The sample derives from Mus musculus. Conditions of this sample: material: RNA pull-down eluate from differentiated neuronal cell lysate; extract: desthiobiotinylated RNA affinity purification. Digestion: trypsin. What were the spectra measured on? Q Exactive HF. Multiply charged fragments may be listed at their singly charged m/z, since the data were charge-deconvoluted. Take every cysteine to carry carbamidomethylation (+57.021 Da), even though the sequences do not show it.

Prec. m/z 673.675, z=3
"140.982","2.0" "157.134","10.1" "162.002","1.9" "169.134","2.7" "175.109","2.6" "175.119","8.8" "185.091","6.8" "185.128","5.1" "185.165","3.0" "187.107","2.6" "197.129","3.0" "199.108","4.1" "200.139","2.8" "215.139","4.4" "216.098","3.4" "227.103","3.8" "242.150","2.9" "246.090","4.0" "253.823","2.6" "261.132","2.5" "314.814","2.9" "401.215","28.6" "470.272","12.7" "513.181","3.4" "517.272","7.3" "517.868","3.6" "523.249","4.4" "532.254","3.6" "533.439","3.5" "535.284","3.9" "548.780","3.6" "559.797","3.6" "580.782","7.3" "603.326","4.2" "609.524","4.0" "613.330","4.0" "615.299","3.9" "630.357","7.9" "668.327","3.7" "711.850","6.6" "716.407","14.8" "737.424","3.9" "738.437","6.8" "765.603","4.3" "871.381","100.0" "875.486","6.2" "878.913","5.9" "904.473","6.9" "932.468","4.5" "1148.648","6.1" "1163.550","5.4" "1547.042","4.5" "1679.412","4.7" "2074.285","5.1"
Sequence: EALRPIGPVSQPEEDPER
Match confidence: 90%
Mods: none; Theoretical neutral mass: 2018.0069 Da; Bond coverage: 5 of 17; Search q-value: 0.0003; From protein: Zinc finger protein 512B (Zfp512b, B7ZCR6); Protein positions: 377-394
Assignments:
"140.982","2.0"[unassigned] "157.134","10.1"[int. AL-CO] "162.002","1.9"[unassigned] "169.134","2.7"[int. PV-CO] "175.109","2.6"[unassigned] "175.119","8.8"[y1] "185.091","6.8"[unassigned] "185.128","5.1"[int. AL] "185.165","3.0"[unassigned] "187.107","2.6"[int. VS] "197.129","3.0"[int. PV] "199.108","4.1"[int. PE-CO] "200.139","2.8"[unassigned] "215.139","4.4"[unassigned] "216.098","3.4"[int. SQ] "227.103","3.8"[int. PE] "242.150","2.9"[unassigned] "246.090","4.0"[unassigned] "253.823","2.6"[unassigned] "261.132","2.5"[unassigned] "314.814","2.9"[unassigned] "401.215","28.6"[y3] "470.272","12.7"[b4] "513.181","3.4"[unassigned] "517.272","7.3"[unassigned] "517.868","3.6"[unassigned] "523.249","4.4"[unassigned] "532.254","3.6"[unassigned] "533.439","3.5"[unassigned] "535.284","3.9"[unassigned] "548.780","3.6"[unassigned] "559.797","3.6"[unassigned] "580.782","7.3"[unassigned] "603.326","4.2"[unassigned] "609.524","4.0"[unassigned] "613.330","4.0"[unassigned] "615.299","3.9"[unassigned] "630.357","7.9"[unassigned] "668.327","3.7"[unassigned] "711.850","6.6"[unassigned] "716.407","14.8"[unassigned] "737.424","3.9"[b7] "738.437","6.8"[unassigned] "765.603","4.3"[unassigned] "871.381","100.0"[y7] "875.486","6.2"[unassigned] "878.913","5.9"[unassigned] "904.473","6.9"[unassigned] "932.468","4.5"[unassigned] "1148.648","6.1"[b11] "1163.550","5.4"[unassigned] "1547.042","4.5"[unassigned] "1679.412","4.7"[unassigned] "2074.285","5.1"[unassigned]